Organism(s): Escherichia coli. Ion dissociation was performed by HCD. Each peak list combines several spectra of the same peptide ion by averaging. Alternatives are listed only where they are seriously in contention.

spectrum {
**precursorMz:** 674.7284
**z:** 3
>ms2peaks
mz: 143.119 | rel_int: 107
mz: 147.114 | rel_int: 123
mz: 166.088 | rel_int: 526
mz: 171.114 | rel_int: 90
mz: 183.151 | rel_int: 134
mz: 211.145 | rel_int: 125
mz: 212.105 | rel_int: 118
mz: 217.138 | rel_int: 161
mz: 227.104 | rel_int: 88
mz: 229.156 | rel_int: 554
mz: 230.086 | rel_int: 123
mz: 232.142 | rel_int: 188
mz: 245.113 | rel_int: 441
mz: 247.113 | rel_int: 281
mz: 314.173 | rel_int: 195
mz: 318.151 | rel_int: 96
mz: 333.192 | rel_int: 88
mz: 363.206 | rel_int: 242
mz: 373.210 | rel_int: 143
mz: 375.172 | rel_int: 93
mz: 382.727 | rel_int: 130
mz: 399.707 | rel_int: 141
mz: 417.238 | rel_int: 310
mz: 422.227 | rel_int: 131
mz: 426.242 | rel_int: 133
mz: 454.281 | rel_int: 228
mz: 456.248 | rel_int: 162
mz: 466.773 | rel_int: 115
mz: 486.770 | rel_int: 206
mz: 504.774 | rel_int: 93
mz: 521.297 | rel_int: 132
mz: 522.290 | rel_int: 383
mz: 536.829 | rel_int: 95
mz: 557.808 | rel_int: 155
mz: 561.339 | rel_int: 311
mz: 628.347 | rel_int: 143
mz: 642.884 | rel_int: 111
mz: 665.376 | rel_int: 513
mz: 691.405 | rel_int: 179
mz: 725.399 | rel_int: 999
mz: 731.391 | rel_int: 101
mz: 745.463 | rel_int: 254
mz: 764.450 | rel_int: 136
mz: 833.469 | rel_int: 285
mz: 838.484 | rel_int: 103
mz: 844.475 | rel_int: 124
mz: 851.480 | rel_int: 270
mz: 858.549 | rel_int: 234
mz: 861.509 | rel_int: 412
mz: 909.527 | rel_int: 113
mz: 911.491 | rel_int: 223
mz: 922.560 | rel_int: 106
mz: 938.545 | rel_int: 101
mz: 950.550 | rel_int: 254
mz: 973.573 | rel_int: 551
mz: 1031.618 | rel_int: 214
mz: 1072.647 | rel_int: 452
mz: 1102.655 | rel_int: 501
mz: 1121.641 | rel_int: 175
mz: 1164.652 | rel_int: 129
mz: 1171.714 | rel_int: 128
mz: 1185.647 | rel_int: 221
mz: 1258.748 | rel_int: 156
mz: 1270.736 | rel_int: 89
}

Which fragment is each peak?
  147.114 y1+ +K
  745.463 y6+
  858.549 y7+ +L
  973.573 y8+ +D
  1072.647 y9+ +V
  536.829 y9++
  1171.714 y10+ +V
  1258.748 y11+ +S
  454.281 b4+
  665.376 b6+ +PN
  333.192 b6++
  764.450 b7+ +V
  382.727 b7++
  851.480 b8+ +S
  426.242 b8++
  950.550 b9+ +V
  1164.652 b11+ +VD
  938.545 b17++
  833.469 b8-H2O+
  417.238 b8-H2O++
  466.773 b9-H2O++
  1031.618 b10-H2O+
  922.560 a9+
  314.173 internal VVD

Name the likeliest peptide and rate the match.
- RVPTPNVSVVDLTVRLEK (near certain, 99%)